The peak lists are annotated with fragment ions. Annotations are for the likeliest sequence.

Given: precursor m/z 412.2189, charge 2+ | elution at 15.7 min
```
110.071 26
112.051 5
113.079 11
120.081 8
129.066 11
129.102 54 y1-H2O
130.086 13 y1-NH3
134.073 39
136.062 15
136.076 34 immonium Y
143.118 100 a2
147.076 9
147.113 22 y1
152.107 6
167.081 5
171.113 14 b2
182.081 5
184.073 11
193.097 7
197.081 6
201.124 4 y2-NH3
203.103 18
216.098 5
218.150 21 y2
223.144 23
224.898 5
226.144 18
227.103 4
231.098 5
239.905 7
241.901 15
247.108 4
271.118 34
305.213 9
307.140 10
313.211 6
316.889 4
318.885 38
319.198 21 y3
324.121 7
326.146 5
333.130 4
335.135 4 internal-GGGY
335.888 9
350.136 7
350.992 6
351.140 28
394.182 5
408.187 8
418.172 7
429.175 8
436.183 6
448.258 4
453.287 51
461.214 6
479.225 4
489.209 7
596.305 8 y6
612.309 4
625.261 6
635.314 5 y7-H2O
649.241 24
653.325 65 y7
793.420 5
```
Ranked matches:
#1 AVGGGYTAK, probability 99%
Modified residues: none
Precursor mass error: -0.4 ppm
Cleavages seen: 5 of 8
Protein: Dynamin-like GTPase OPA1, mitochondrial (OPA1, O60313)
Residues: 108-116
Taxon: Homo sapiens
Neutral mass: 822.423 Da

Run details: Sample organism: Homo sapiens. Sample conditions: material: lung tumor tissue; clinical group: non-small cell lung carcinoma; extract: MHC class I immunoprecipitation (W6/32), eluted peptides. Protease: none. Spectra were acquired on orbitrap.